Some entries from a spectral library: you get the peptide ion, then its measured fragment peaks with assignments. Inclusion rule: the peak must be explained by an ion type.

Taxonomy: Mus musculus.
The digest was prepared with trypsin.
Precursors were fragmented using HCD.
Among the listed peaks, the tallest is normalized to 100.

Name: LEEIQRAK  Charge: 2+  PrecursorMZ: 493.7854
m/z=873.479, rel=41, assignment=y7
m/z=856.455, rel=5, assignment=y7-17
m/z=855.466, rel=9, assignment=y7-18
m/z=744.436, rel=90, assignment=y6
m/z=726.426, rel=12, assignment=y6-18
m/z=615.394, rel=44, assignment=y5
m/z=598.371, rel=5, assignment=y5-17
m/z=527.294, rel=7, assignment=internal-EIQR
m/z=502.310, rel=32, assignment=y4
m/z=485.283, rel=7, assignment=y4-17
m/z=437.243, rel=10, assignment=y7^2
m/z=428.238, rel=18, assignment=y7-18^2
m/z=374.251, rel=12, assignment=y3
m/z=372.722, rel=7, assignment=y6^2
m/z=372.177, rel=10, assignment=b3
m/z=363.716, rel=12, assignment=y6-18^2
m/z=259.093, rel=8, assignment=internal-EE
m/z=243.134, rel=56, assignment=b2
m/z=215.139, rel=100, assignment=a2
m/z=147.113, rel=18, assignment=y1
m/z=130.086, rel=10, assignment=y1-17
m/z=129.102, rel=26, assignment=y1-18
m/z=102.055, rel=18, assignment=imm. E
ID confidence: almost certain, 99%